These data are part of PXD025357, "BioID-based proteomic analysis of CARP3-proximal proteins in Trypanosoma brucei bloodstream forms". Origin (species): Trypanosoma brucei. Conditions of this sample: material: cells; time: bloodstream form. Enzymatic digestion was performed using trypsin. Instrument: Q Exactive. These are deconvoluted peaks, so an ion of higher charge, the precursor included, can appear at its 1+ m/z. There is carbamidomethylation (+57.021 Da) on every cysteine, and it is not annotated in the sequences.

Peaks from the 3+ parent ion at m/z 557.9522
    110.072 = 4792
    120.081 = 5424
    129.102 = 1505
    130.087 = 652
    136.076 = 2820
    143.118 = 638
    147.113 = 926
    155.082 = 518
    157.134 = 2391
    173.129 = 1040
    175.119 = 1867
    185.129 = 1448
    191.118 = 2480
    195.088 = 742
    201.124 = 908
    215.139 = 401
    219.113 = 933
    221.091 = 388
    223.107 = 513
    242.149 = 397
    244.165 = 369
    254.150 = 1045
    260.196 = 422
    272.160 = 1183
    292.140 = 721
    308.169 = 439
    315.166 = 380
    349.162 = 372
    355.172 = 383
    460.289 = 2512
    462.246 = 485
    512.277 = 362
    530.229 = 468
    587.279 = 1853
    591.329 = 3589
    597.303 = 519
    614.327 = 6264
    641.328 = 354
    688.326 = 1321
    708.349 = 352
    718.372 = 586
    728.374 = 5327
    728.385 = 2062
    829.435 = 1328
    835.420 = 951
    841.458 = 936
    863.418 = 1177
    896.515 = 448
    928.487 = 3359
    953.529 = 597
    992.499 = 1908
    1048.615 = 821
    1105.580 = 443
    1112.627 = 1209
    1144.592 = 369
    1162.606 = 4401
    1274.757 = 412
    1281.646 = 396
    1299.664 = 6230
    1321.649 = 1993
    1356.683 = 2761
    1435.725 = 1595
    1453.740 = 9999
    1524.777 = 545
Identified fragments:
175.12  y1
460.29  y4
591.33  y5
728.39  y6
829.44  y7
992.50  y8
1105.58  y9
1162.61  y10
1299.66  y11
1356.68  y12
1453.74  y13
1524.78  y14
219.11  b2
1144.59  y10-H2O
1281.65  y11-H2O
641.33  y11-H2O++
1435.73  y13-H2O
718.37  y13-H2O++
191.12  a2
155.08  internal PG
157.13  internal AL-CO
185.13  internal AL
195.09  internal GH
292.14  internal PGH
349.16  internal PGHG
462.25  internal PGHGL
110.07  imm. H
120.08  imm. F
136.08  imm. Y
Candidate peptides:
* FAPGHGLYTHMTALR, 99%
PTMs: none; Elemental formula: C76H114N22O19S; Calculated mass: 1670.8351 Da; Precursor mass error: -0.2 ppm; From protein: Asparagine synthetase a, putative (Tb07.27M11.260, Q57WT9); Residues: 90-104; Measured neutral mass: 1670.835 Da